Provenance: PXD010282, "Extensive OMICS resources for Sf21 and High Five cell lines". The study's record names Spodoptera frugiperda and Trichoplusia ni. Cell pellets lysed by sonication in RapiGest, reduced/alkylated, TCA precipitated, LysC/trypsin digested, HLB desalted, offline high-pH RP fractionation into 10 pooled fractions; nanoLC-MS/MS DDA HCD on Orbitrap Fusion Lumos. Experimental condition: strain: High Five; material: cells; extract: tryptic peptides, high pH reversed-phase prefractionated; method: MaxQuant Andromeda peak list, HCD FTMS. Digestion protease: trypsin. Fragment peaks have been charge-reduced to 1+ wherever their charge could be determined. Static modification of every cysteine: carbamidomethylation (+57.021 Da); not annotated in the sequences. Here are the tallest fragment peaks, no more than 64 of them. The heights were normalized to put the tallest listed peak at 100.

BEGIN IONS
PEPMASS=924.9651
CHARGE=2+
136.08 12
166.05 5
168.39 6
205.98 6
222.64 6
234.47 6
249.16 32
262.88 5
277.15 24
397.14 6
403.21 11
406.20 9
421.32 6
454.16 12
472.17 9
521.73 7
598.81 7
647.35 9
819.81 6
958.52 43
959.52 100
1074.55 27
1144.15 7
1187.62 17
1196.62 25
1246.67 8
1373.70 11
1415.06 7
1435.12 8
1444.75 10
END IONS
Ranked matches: {"LYEAGELDPLTMLPMR": "fairly confident, 90%"}
Mods: none; Precursor error: -0.3 ppm; Share of listed intensity explained: 31%; Precursor neutral mass: 1847.916 Da; Order not fixed by the main ion series: L1-Y2, A4-D8, P9-T11, M12-L13, P14-R16
Identified fragments: 136.08 is imm Y, 249.16 is a2, 277.15 is b2, 403.21 is y3, 406.20 is b3, 647.35 is y5, 958.52 is y8